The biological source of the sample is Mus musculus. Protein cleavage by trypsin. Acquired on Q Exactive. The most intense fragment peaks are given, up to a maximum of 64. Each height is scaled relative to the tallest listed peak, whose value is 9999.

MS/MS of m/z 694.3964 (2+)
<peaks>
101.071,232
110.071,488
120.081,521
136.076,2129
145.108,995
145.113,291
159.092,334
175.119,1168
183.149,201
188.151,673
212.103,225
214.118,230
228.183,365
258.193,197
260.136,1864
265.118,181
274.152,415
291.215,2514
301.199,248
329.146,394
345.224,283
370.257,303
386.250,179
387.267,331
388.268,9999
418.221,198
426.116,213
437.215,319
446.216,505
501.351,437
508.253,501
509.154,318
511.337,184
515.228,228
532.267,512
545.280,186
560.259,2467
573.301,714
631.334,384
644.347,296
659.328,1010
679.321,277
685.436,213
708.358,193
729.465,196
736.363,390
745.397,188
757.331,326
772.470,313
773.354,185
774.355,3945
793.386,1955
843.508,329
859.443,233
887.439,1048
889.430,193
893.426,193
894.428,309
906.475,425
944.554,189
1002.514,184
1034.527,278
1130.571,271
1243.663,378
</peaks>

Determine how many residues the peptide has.
Number of residues: 9.

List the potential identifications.
[iTRAQ4plex]-DWNVDLIPK[iTRAQ4plex] [very high]

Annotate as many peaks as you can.
291.215: y1 | 388.268: y2 | 501.351: y3 | 729.465: y5 | 260.136: b1 | 446.216: b2 | 560.259: b3 | 659.328: b4 | 774.355: b5 | 887.439: b6 | 370.257: y2-H2O | 757.331: b5-NH3 | 418.221: a2 | 532.267: a3 | 631.334: a4 | 859.443: a6 | 214.118: internal-NV | 329.146: internal-NVD | 515.228: internal-WNVD | 159.092: imm. W | 145.108: cleaved tag

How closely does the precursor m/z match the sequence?
+2.3 ppm, based on a calculated m/z of 694.3948.